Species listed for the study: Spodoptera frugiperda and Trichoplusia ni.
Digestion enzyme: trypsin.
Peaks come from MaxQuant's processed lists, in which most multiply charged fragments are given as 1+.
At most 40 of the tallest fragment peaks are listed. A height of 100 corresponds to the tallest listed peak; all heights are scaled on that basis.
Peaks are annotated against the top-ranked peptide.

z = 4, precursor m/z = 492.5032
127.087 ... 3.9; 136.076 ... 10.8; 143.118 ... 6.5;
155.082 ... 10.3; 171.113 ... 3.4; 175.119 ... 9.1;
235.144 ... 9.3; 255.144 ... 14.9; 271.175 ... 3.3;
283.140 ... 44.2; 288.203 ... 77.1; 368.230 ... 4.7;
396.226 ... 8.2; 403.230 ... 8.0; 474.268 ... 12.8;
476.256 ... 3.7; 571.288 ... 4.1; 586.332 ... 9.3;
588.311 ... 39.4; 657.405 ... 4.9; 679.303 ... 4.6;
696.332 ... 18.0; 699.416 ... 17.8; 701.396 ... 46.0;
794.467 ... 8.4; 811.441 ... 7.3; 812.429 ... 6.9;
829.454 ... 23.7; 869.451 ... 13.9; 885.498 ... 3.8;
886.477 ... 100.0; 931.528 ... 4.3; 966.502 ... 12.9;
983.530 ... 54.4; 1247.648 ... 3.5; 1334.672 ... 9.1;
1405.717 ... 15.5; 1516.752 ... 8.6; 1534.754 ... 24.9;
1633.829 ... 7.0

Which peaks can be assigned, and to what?
136.076 immonium Y, 175.119 y1, 235.144 a2, 657.405 y6, 794.467 y7, 931.528 y8, 1247.648 y11, 1334.672 y12, 1405.717 y13, 1516.752 y14-H2O, 1534.754 y14, 1633.829 y15

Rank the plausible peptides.
VYAVEASNMAHHAQALVR (confident, 98%)

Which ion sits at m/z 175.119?
m/z 175.119 represents y1, namely the last residue (R), charge 1+.

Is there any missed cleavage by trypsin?
Zero.

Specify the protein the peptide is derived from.
type I protein arginine methyltransferase (LOC118277099, A0A2H1V0N7, Spodoptera frugiperda), residues 183 to 200 (other genes whose proteins hold it: 1).